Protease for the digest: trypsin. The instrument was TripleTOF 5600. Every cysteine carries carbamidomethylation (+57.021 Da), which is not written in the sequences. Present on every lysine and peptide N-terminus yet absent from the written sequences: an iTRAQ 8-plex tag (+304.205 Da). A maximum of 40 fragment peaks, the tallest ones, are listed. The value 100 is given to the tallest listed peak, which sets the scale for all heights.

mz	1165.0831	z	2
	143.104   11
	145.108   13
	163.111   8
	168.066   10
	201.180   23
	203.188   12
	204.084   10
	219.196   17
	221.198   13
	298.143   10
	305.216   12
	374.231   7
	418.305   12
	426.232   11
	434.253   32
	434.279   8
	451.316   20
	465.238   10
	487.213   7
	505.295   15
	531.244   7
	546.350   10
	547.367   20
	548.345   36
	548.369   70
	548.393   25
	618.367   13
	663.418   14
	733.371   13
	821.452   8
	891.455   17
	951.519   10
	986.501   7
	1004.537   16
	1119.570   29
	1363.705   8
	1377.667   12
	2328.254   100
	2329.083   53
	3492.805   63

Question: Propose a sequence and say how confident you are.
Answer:
#1 EALN(+0.98)SALDEEMSADPK [90%]

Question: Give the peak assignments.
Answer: 451.316: y1, 548.369: y2, 821.452: y5, 434.253: b1, 505.295: b2, 618.367: b3, 891.455: b6, 1004.537: b7, 1119.570: b8, 1377.667: b10, 434.279: y1-17